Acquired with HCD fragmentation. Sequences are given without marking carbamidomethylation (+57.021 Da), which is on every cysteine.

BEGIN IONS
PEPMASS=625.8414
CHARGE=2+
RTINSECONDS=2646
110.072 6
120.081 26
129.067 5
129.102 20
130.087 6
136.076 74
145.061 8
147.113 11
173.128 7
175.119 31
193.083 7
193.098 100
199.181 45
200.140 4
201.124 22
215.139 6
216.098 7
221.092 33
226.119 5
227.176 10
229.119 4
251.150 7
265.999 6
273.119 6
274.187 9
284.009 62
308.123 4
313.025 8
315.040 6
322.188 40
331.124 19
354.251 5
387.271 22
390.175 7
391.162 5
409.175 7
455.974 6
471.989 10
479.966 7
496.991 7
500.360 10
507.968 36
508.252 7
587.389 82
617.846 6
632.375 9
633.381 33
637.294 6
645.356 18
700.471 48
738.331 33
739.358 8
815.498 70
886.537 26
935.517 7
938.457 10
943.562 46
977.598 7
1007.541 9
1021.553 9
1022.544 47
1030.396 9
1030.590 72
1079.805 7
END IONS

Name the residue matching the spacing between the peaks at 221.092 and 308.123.
Gap: 87.031 | Match: serine (S) | Residue mass: 87.032

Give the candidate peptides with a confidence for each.
- GYSGADISIIVR [99%]

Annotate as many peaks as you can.
y(1) = 175.119, y(2) = 274.187, y(3) = 387.271, y(4) = 500.360, y(5) = 587.389, y(6) = 700.471, y(7) = 815.498, y(8) = 886.537, y(9) = 943.562, y(10) = 1030.590, b(2) = 221.092, b(3) = 308.123, a(2) = 193.098, internal-GA = 129.067, internal-SG = 145.061, internal-IS-CO = 173.128, internal-II-CO = 199.181, internal-IS = 201.124, internal-SGA = 216.098, internal-II = 227.176, internal-DI = 229.119, internal-SGAD = 331.124, immonium Y = 136.076

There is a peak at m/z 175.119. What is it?
Assignment for m/z 175.119: y(1), i.e. the last residue (R), charge 1+.